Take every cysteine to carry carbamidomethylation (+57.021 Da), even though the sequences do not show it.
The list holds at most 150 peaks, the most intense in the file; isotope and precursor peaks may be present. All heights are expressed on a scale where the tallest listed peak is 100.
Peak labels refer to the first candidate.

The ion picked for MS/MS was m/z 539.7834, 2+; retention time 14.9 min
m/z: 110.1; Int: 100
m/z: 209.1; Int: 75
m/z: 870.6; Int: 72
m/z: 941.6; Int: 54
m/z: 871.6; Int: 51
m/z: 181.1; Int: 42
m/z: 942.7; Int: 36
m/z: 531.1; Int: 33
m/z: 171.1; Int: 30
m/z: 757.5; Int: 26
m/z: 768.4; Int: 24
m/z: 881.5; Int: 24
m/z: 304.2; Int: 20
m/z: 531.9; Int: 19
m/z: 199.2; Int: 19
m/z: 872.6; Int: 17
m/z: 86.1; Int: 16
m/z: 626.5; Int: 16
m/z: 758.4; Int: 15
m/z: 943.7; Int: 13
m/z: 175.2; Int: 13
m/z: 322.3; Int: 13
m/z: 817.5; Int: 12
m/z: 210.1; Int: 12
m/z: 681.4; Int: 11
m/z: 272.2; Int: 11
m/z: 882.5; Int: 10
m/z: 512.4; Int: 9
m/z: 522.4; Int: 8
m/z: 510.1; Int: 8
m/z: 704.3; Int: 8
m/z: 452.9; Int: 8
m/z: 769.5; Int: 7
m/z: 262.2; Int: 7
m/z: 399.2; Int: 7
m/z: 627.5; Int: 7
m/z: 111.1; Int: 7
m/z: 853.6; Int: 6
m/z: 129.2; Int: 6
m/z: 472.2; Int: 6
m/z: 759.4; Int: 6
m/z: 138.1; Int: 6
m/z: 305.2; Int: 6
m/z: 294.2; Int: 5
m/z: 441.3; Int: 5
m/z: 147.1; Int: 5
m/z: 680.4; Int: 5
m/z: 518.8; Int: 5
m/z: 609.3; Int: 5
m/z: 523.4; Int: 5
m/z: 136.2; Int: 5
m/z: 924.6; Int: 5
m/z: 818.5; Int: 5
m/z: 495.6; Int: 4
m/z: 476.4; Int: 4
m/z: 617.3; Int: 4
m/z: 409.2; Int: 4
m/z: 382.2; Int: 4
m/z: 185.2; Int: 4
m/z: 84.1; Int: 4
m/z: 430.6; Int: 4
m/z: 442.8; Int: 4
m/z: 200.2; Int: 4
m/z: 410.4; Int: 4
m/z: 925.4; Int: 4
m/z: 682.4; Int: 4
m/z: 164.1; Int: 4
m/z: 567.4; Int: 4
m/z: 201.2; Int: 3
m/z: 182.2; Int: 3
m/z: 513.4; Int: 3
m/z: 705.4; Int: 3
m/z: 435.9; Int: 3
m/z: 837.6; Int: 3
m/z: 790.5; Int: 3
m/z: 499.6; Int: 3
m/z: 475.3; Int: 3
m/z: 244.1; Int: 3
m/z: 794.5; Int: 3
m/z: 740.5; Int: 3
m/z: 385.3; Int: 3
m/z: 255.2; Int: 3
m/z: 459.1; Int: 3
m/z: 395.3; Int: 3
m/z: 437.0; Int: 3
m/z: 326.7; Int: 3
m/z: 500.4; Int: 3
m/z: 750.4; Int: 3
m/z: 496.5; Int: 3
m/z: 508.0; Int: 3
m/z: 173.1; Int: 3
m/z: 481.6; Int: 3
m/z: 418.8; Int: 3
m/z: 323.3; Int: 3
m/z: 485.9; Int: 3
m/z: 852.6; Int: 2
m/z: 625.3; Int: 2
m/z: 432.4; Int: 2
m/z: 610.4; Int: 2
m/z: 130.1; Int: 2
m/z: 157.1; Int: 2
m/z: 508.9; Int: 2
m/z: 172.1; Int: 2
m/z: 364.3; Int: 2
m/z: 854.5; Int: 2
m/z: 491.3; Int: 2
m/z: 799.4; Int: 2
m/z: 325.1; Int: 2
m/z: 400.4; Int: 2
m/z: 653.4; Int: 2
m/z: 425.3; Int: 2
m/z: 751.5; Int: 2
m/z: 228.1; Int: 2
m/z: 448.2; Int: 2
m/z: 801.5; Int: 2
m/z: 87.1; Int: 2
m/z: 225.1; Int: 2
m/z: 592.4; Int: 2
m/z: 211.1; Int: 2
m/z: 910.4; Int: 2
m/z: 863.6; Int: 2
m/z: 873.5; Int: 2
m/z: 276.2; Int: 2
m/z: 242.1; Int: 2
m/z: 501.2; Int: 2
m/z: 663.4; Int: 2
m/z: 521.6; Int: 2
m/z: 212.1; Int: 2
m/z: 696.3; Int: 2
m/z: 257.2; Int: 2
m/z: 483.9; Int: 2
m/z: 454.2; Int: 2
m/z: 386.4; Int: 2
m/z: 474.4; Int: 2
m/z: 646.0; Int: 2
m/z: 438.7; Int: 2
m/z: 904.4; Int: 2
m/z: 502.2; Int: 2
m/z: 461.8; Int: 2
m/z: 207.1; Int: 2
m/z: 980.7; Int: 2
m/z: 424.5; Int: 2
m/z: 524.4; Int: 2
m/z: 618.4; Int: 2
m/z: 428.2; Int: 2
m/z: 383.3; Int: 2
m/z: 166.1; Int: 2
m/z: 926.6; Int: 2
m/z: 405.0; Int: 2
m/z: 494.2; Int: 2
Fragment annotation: 175.2 y1 +R, 262.2 y2 +S, 399.2 y3 +H, 512.4 y4 +L, 626.5 y5 +N, 757.5 y6 +M, 870.6 y7 +L, 941.6 y8 +A, 209.1 b2 +HA, 322.3 b3 +L, 567.4 b5 +MN, 680.4 b6 +L, 817.5 b7 +H, 382.2 y3-NH3, 740.5 y6-NH3, 924.6 y8-NH3, 304.2 b3-H2O, 663.4 b6-NH3, 799.4 b7-H2O, 181.1 a2, 531.1 precursor-H2O 2+, 86.1 immonium L/I, 400.4 y3 isotope, 513.4 y4 isotope, 627.5 y5 isotope, 758.4 y6 isotope, 818.5 b7 isotope, 871.6 y7 isotope, 942.7 y8 isotope
Best match: HALMNLHSR [firm, 99%]
Modifications: none; Formula: C45H75N17O12S; Matched intensity: 47%; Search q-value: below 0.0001; Protein: RNA recognition motif-containing protein (TGME49_290660, S8F3H0); Residues: 69-77; Species: Toxoplasma gondii

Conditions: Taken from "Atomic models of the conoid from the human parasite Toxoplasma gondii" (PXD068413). The sample was obtained from Toxoplasma gondii. The proteins underwent trypsin digestion. MS used: Orbitrap Eclipse. MS2 resolution: low (0.5 m/z tolerance).